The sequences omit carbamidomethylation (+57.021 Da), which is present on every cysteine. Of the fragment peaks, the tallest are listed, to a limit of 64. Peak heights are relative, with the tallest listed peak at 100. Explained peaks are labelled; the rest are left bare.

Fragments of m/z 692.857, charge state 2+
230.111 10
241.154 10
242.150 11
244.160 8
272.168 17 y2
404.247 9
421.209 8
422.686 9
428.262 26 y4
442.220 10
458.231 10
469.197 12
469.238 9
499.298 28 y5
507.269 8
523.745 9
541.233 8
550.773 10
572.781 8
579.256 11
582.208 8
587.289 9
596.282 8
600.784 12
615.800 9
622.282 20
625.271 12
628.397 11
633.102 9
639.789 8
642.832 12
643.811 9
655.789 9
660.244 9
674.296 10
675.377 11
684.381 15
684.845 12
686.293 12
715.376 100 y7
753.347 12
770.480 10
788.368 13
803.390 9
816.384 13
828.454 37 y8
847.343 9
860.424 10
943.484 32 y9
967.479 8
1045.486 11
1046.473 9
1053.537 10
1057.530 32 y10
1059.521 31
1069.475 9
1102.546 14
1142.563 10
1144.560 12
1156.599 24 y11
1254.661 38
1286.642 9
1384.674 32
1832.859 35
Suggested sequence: VEVNDISEAGVPR (secure)
Modified residues: none
Elemental formula: C58H97N17O22
Calculated monoisotopic mass: 1383.6994 Da
Intensity explained: 30%
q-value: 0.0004
From protein: Serine peptidase inhibitor, Kunitz type, 2 (spint2, A0A673WWT6)
Protein positions: 125-137
Precursor neutral mass: 1383.699 Da
Residues the ladder does not order: V1-E2, S7-E8, G10-V11, P12-R13

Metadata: The sample was digested using trypsin. The instrument in this experiment was timsTOF Pro.